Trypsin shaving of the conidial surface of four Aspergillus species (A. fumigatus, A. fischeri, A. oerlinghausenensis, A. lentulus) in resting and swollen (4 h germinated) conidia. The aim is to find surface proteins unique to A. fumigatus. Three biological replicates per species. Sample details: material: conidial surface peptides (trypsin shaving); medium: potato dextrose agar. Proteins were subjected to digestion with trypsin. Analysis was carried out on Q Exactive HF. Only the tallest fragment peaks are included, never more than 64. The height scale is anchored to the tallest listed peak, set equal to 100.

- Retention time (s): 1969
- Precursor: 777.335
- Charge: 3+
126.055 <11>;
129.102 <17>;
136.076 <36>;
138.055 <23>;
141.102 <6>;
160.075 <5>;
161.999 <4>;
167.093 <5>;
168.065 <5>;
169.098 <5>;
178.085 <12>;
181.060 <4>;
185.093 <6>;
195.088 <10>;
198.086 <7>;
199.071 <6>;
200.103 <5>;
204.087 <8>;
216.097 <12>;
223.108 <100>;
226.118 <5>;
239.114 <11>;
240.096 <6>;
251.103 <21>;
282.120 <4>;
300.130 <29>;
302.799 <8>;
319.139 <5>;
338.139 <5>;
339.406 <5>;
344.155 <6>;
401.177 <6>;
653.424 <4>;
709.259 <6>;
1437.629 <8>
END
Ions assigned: immonium Y at 136.076, int HG-CO at 167.093, int HG at 195.088, int SQ-H2O at 198.086, int QA at 200.103, int SQ at 216.097, a2 at 223.108, int TH at 239.114, b2 at 251.103, y3-H2O at 282.120, y3 at 300.130, b3 at 338.139, int SQQ at 344.155, y4 at 401.177
Best match: SYSQQAYDSVRGETDNQTHGS, 0.60
Observed mass: 2328.983 Da